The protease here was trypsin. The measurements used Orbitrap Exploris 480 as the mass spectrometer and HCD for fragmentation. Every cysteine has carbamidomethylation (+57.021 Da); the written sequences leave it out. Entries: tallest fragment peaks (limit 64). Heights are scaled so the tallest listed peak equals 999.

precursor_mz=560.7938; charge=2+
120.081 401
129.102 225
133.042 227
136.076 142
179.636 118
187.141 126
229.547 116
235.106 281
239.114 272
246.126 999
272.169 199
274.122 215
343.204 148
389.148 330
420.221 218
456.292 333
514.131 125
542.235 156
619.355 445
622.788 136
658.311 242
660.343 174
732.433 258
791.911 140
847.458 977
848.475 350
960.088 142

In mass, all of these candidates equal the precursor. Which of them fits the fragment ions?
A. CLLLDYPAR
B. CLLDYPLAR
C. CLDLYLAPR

Which one? C, CLDLYLAPR. The b and y ions that match come to 3 for A, 4 for B and 8 for C.

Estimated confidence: firm
Annotated peaks: 133.042 a1+ | 136.076 immonium Y | 246.126 a2+ | 272.169 y2+ | 274.122 b2+ | 343.204 y3+ | 389.148 b3+ | 456.292 y4+ | 619.355 y5+ | 732.433 y6+ | 847.458 y7+